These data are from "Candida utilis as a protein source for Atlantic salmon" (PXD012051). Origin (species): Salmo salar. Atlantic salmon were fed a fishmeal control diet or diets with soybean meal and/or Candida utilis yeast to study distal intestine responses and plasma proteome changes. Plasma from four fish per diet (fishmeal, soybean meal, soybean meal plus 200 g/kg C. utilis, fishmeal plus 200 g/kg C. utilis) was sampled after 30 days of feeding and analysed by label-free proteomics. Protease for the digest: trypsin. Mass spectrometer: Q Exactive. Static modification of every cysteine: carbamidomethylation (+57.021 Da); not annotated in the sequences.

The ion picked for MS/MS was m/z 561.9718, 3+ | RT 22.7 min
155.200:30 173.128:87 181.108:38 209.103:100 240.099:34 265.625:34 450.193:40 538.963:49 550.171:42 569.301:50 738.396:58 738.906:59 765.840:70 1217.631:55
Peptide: AHCVRPKPEVYSIK
How sure: low
Could also be: -
Measured neutral mass: 1682.894 Da
Assigned peaks: 181.108 a2 | 209.103 b2 | 450.193 b4-H2O | 738.396 y6